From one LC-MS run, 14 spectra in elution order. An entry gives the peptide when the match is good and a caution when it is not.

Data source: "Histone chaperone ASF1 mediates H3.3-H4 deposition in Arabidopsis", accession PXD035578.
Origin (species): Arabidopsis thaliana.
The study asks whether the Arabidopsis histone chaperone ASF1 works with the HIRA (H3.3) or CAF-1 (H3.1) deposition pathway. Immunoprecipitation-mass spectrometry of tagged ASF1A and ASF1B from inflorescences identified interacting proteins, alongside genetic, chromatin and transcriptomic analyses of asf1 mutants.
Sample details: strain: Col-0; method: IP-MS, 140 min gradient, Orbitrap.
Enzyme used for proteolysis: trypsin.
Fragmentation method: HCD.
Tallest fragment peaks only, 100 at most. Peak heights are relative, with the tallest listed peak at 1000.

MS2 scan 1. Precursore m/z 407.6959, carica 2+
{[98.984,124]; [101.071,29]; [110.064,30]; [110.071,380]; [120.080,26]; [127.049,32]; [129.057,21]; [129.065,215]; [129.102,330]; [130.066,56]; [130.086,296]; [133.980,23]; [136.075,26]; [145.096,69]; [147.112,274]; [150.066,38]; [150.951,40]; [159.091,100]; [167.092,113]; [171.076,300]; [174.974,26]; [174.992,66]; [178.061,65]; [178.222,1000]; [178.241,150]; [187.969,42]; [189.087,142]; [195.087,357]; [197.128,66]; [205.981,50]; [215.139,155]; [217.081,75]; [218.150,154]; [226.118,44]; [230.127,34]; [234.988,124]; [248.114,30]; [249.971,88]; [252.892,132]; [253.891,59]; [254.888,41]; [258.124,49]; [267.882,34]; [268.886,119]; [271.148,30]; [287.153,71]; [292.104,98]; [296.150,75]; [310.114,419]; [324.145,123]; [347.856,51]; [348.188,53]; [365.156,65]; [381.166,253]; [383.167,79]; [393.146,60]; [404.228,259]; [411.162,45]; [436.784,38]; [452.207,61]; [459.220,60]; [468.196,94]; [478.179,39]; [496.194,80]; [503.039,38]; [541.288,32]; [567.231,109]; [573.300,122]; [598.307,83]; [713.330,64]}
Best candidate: TDGHWAK, probability 0.99
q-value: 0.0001
Annotated peaks: 110.071 (immonium H) | 129.102 (y1-H2O) | 130.086 (y1-NH3) | 147.112 (y1) | 159.091 (immonium W) | 189.087 (a2) | 217.081 (b2) | 218.150 (y2) | 271.148 (y4++) | 310.114 (internal-DGH) | 381.166 (internal-GHW) | 383.167 (a4) | 393.146 (b4-H2O) | 404.228 (y3) | 411.162 (b4) | 496.194 (internal-DGHW) | 541.288 (y4) | 598.307 (y5) | 713.330 (y6)

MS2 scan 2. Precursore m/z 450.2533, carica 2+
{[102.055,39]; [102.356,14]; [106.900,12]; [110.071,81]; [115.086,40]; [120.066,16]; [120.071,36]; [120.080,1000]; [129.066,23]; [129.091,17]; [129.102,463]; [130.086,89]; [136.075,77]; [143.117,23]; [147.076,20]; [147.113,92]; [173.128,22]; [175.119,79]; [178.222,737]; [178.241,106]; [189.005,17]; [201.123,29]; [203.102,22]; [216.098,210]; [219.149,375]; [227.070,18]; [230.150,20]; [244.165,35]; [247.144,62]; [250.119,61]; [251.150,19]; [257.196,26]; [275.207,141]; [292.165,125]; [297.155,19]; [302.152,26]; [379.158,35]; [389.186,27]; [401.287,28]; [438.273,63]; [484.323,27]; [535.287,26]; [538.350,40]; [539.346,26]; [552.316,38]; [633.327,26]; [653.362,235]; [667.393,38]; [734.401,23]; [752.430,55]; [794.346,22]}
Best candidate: FVTNYKK, probability 0.99
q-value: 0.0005
Annotated peaks: 120.080 (immonium F) | 129.102 (y1-H2O) | 130.086 (y1-NH3) | 136.075 (immonium Y) | 147.113 (y1) | 173.128 (internal-VT-CO) | 201.123 (internal-VT) | 216.098 (internal-TN) | 219.149 (a2) | 247.144 (b2) | 257.196 (y2-H2O) | 275.207 (y2) | 292.165 (internal-YK) | 438.273 (y3) | 535.287 (y4-NH3) | 552.316 (y4) | 653.362 (y5) | 752.430 (y6)

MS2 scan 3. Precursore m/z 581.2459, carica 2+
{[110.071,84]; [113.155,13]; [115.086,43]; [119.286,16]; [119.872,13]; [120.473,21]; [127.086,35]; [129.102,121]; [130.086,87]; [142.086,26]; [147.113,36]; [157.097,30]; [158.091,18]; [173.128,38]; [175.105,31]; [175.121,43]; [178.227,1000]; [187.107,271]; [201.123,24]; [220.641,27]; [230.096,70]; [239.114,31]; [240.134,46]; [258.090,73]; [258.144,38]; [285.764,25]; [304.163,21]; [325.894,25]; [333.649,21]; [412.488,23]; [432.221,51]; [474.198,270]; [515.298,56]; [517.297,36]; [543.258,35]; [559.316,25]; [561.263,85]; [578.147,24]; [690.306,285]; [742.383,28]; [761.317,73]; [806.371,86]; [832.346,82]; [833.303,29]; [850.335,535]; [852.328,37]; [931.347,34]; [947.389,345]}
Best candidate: DVPC(cam)EEQER, probability 0.99
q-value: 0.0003
Annotated peaks: 158.091 (y1-NH3) | 175.121 (y1) | 187.107 (a2) | 230.096 (internal-PC(cam)-CO) | 258.090 (internal-PC(cam)) | 304.163 (y2) | 432.221 (y3) | 474.198 (y7++) | 543.258 (y4-H2O) | 561.263 (y4) | 690.306 (y5) | 833.303 (y6-NH3) | 850.335 (y6) | 947.389 (y7)

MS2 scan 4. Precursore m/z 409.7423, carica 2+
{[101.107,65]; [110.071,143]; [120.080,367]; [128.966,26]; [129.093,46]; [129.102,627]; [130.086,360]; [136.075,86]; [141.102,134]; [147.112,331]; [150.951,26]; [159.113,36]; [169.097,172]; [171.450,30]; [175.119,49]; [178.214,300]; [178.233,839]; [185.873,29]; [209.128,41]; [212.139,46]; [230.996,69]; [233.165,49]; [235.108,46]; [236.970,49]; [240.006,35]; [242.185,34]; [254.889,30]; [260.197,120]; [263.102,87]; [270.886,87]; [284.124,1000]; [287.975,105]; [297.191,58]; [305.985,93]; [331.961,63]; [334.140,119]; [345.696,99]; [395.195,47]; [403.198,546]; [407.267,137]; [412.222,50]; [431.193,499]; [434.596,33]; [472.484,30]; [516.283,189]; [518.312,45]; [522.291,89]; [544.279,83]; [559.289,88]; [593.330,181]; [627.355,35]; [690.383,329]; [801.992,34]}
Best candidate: unassigned

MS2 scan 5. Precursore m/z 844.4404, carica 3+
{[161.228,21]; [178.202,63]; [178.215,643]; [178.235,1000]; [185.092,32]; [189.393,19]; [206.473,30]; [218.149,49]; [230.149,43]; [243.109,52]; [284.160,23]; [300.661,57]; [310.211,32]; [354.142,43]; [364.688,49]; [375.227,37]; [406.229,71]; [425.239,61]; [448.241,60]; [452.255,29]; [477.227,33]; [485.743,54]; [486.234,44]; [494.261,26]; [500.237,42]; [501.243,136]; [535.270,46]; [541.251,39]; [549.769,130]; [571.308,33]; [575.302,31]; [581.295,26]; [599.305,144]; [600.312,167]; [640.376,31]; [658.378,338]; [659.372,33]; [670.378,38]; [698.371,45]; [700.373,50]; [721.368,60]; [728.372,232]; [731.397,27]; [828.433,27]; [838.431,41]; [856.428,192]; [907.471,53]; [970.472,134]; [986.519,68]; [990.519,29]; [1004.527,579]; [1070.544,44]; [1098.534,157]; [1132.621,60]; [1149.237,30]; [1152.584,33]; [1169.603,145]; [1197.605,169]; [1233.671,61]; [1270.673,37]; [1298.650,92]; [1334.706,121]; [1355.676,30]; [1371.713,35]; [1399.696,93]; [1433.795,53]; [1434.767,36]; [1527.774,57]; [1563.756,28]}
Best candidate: RAASDVQQNQVTTKPSVSVESTAK, probability 0.99
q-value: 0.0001
Annotated peaks: 185.092 (internal-PS) | 218.149 (y2) | 230.149 (internal-TK) | 243.109 (internal-QN) | 284.160 (internal-PSV) | 300.661 (b6++) | 364.688 (b7++) | 406.229 (y4) | 477.227 (b9-NH3++) | 485.743 (b9++) | 494.261 (y10-NH3++) | 501.243 (b5) | 535.270 (y5) | 541.251 (b10-NH3++) | 549.769 (b10++) | 599.305 (b11++) | 600.312 (b6) | 700.373 (a7) | 721.368 (y7) | 728.372 (b7) | 828.433 (a8) | 856.428 (b8) | 907.471 (y9) | 970.472 (b9) | 986.519 (y10-H2O) | 990.519 (b19-NH3++) | 1004.527 (y10) | 1098.534 (b10) | 1132.621 (y11) | 1152.584 (y22++) | 1169.603 (a11) | 1197.605 (b11) | 1233.671 (y12) | 1298.650 (b12) | 1334.706 (y13) | 1399.696 (b13) | 1433.795 (y14) | 1527.774 (b14)

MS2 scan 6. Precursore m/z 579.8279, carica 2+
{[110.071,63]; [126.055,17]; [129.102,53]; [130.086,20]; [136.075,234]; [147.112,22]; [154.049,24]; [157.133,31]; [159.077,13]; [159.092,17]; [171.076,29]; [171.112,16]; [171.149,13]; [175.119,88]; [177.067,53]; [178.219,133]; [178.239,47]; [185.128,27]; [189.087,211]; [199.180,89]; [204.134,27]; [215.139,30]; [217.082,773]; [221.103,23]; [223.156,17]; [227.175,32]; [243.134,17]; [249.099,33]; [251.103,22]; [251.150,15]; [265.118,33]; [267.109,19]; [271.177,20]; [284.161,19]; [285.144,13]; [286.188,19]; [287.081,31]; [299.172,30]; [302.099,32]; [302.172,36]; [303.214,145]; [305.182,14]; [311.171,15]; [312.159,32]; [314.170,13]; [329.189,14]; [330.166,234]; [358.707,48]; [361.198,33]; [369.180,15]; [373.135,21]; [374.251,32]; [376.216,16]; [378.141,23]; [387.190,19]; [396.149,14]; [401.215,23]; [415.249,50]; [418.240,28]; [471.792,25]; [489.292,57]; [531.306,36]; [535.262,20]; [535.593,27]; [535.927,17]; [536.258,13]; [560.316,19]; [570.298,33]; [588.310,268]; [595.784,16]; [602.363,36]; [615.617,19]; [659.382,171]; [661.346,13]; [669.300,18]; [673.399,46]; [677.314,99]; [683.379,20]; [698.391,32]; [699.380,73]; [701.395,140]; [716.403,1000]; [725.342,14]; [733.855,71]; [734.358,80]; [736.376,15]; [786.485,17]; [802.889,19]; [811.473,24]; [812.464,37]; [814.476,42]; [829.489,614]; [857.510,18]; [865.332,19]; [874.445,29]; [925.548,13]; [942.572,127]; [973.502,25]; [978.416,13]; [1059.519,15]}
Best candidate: SEILGGAIDRK, probability 0.99
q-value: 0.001
Annotated peaks: 129.102 (y1-H2O) | 130.086 (y1-NH3) | 147.112 (y1) | 157.133 (internal-AI-CO) | 171.112 (internal-LG) | 185.128 (internal-AI) | 189.087 (a2) | 199.180 (internal-IL-CO) | 215.139 (internal-EI-CO) | 217.082 (b2) | 227.175 (internal-IL) | 243.134 (internal-EI) | 286.188 (y2-NH3) | 299.172 (internal-LGGA) | 302.172 (a3) | 303.214 (y2) | 312.159 (b3-H2O) | 330.166 (b3) | 358.707 (y7++) | 401.215 (y3-NH3) | 415.249 (y8++) | 418.240 (y3) | 471.792 (y9++) | 602.363 (y5) | 659.382 (y6) | 698.391 (y7-H2O) | 699.380 (y7-NH3) | 716.403 (y7) | 811.473 (y8-H2O) | 812.464 (y8-NH3) | 829.489 (y8) | 925.548 (y9-NH3) | 942.572 (y9)

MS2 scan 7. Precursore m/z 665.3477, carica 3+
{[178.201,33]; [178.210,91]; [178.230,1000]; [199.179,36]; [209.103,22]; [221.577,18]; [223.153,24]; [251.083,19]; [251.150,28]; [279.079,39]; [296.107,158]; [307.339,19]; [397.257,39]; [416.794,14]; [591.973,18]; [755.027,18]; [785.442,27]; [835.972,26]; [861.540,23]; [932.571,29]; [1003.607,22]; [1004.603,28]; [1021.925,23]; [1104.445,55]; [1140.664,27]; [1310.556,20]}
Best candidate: C(cam)YTGLTSAHAALLTHHLK, probability 0.90
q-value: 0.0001
Annotated peaks: 296.107 (a2) | 397.257 (y3) | 785.442 (y15++) | 835.972 (y16++) | 861.540 (y7) | 932.571 (y8) | 1003.607 (y9) | 1004.603 (y9 isotope) | 1140.664 (y10)

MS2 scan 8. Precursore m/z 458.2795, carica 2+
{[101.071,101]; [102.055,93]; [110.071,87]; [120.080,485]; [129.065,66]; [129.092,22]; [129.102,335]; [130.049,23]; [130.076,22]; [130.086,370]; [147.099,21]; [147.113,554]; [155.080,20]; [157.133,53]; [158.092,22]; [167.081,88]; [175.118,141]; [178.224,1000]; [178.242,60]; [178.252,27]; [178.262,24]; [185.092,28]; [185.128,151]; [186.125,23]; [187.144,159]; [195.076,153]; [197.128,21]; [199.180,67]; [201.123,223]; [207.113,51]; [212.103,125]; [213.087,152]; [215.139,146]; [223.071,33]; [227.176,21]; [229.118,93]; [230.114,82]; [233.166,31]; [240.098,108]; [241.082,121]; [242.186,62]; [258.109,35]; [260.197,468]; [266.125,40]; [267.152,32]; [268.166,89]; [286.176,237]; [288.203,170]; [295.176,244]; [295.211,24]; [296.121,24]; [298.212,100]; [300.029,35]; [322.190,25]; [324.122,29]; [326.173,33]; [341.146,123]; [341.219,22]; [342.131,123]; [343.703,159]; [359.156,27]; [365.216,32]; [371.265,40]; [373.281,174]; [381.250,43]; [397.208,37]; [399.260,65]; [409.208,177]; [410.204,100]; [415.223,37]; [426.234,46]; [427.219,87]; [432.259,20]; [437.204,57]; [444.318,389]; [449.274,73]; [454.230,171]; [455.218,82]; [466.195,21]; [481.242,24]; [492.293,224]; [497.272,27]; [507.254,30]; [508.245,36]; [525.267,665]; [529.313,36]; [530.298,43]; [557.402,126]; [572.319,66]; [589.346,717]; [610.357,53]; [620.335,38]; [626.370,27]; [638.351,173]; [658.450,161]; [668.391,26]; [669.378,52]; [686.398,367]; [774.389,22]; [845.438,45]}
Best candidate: QETLALLK, probability 0.99
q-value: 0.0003
Annotated peaks: 101.071 (a1) | 102.055 (immonium E) | 129.102 (y1-H2O) | 130.086 (y1-NH3) | 147.113 (y1) | 230.114 (a2) | 240.098 (b2-H2O) | 241.082 (b2-NH3) | 242.186 (y2-H2O) | 258.109 (b2) | 260.197 (y2) | 268.166 (internal-TLA-H2O) | 286.176 (internal-TLA) | 298.212 (internal-LAL) | 341.146 (b3-H2O) | 342.131 (b3-NH3) | 359.156 (b3) | 373.281 (y3) | 399.260 (internal-TLAL) | 444.318 (y4) | 449.274 (p-H2O++) | 454.230 (b4-H2O) | 455.218 (b4-NH3) | 525.267 (b5-H2O) | 557.402 (y5) | 638.351 (b6-H2O) | 658.450 (y6)
Likely co-fragmented peptide: VEPPGLFR (2+), giving 175.118 (y1) | 229.118 (b2) | 322.190 (y2) | 326.173 (b3) | 492.293 (y4) | 589.346 (y5) | 686.398 (y6)

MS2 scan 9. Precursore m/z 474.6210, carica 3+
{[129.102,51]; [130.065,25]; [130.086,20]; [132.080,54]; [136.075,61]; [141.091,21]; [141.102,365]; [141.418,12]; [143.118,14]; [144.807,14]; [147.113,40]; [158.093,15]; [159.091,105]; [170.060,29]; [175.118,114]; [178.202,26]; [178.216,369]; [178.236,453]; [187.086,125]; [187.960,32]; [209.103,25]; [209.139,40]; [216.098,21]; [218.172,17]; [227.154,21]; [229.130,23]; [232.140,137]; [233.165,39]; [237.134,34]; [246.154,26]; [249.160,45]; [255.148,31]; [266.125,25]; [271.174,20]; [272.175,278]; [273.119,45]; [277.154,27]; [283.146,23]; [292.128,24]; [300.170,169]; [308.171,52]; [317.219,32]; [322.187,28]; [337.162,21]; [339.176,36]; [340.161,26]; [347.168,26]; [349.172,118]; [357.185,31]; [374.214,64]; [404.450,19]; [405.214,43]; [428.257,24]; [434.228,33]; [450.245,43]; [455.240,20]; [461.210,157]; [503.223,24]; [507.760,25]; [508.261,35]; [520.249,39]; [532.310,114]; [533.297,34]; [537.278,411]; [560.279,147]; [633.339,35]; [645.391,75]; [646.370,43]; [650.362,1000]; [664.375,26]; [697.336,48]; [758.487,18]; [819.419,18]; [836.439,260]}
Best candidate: IAHQLTLISQGLK, probability 0.90
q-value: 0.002
Annotated peaks: 129.102 (y1-H2O) | 130.086 (y1-NH3) | 147.113 (y1) | 317.219 (y3) | 322.187 (b3) | 428.257 (y4-NH3) | 450.245 (b4) | 532.310 (y5) | 645.391 (y6) | 646.370 (b6-H2O) | 664.375 (b6) | 758.487 (y7)

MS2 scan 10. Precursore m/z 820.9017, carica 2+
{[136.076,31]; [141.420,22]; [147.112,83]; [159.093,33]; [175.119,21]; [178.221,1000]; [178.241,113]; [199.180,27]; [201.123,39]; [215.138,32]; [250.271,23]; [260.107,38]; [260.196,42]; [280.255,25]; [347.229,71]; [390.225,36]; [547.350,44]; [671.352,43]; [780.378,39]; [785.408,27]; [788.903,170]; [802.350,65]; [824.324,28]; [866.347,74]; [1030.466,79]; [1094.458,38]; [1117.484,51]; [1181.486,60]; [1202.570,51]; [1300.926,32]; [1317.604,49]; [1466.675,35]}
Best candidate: RNFM(ox)GEDLDSLSLK, probability 0.90
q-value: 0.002
Annotated peaks: 147.112 (y1) | 260.196 (y2) | 347.229 (y3) | 390.225 (a3) | 547.350 (y5) | 788.903 (p-CH4SO++) | 802.350 (b7-CH4SO) | 866.347 (b7) | 1030.466 (b9-CH4SO) | 1094.458 (b9) | 1117.484 (b10-CH4SO) | 1181.486 (b10) | 1317.604 (b12-CH4SO) | 1466.675 (y13-H2O)

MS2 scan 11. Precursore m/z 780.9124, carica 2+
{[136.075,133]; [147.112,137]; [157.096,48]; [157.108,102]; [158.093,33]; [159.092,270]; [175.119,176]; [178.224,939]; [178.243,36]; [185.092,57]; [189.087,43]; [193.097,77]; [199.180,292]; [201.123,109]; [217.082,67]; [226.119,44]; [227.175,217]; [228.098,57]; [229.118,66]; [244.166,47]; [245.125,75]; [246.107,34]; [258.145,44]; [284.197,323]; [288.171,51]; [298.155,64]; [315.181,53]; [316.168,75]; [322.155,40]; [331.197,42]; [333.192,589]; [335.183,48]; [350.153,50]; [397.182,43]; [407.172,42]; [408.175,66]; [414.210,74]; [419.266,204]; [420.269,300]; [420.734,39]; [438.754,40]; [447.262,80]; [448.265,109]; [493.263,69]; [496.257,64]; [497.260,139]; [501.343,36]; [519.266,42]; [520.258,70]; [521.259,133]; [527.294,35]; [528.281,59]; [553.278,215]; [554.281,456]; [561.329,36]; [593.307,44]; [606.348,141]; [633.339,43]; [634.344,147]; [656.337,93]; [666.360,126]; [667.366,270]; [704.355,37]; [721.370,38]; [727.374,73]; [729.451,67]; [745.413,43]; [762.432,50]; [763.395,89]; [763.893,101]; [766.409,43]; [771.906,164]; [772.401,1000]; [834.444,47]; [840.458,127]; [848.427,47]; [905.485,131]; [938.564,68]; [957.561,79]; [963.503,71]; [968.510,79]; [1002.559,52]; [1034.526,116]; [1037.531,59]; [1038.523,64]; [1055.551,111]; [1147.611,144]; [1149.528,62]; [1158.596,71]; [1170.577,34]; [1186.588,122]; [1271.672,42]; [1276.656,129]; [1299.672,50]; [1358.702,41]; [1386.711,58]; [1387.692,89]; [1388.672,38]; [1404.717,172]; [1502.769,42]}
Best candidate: RQEIEALQSMISR, probability 0.99
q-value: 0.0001
Annotated peaks: 157.108 (y1-H2O) | 158.093 (y1-NH3) | 175.119 (y1) | 245.125 (y2-NH3) | 397.182 (b3-NH3) | 414.210 (b3) | 420.734 (b7++) | 519.266 (b9-H2O++) | 527.294 (b4) | 528.281 (b9++) | 593.307 (y5) | 656.337 (b5) | 721.370 (y6) | 727.374 (b6) | 771.906 (p-H2O++) | 772.401 (p-NH3++) | 834.444 (y7) | 840.458 (b7) | 905.485 (y8) | 968.510 (b8) | 1034.526 (y9) | 1037.531 (b9-H2O) | 1038.523 (b9-NH3) | 1055.551 (b9) | 1147.611 (y10) | 1158.596 (a10) | 1186.588 (b10) | 1271.672 (a11) | 1276.656 (y11) | 1299.672 (b11) | 1358.702 (a12) | 1386.711 (b12) | 1387.692 (y12-NH3) | 1404.717 (y12)

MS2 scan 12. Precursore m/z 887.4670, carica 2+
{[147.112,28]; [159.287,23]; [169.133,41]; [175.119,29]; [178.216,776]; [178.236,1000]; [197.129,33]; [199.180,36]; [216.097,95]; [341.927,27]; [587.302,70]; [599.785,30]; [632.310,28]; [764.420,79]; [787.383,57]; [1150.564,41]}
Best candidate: SQLPVVTYVAEPVDEK, probability 0.90
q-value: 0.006
Annotated peaks: 147.112 (y1) | 216.097 (b2) | 587.302 (y5) | 787.383 (y7) | 1150.564 (y10)

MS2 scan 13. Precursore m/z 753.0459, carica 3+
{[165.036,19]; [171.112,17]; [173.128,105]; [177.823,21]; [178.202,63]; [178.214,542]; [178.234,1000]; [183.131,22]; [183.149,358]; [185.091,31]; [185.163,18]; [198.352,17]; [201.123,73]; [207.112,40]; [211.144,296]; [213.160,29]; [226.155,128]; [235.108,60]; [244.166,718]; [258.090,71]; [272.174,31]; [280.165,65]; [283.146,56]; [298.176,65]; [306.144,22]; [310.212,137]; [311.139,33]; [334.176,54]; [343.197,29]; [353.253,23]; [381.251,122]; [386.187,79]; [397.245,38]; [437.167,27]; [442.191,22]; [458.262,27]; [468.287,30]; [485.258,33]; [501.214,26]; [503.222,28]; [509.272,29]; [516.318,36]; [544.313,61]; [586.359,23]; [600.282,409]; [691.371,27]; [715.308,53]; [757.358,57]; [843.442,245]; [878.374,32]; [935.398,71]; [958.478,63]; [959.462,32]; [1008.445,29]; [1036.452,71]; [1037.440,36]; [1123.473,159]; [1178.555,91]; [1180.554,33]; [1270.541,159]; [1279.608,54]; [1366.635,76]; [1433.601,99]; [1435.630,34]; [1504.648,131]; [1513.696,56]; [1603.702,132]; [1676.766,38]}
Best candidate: ISPIVAYFSTGYDPC(cam)KVDPK, probability 0.99
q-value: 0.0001
Annotated peaks: 173.128 (a2) | 201.123 (b2) | 226.155 (y2-H2O) | 244.166 (y2) | 280.165 (b3-H2O) | 298.176 (b3) | 310.212 (internal-PIV) | 334.176 (internal-VAY) | 343.197 (internal-KVD) | 381.251 (internal-PIVA) | 386.187 (internal-PC(cam)K) | 397.245 (internal-SPIV) | 437.167 (internal-TGYD) | 458.262 (y4) | 485.258 (internal-PC(cam)KV) | 501.214 (internal-DPC(cam)K) | 544.313 (internal-PIVAY) | 586.359 (y5) | 600.282 (internal-PC(cam)KVD) | 757.358 (y13++) | 843.442 (y7) | 958.478 (y8) | 1178.555 (y10) | 1279.608 (y11) | 1366.635 (y12) | 1513.696 (y13) | 1676.766 (y14)

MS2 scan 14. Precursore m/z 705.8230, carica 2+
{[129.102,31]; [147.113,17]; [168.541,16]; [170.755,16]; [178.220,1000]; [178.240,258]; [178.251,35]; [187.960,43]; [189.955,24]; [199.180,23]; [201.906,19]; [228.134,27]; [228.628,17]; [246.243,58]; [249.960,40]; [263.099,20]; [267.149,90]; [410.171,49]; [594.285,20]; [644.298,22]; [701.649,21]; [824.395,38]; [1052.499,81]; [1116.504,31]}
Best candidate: FFDLFM(ox)DQGFK, probability 0.90
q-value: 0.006
Annotated peaks: 129.102 (y1-H2O) | 147.113 (y1) | 267.149 (a2) | 410.171 (b3) | 594.285 (y5) | 824.395 (y7-CH4SO) | 1052.499 (y9-CH4SO) | 1116.504 (y9)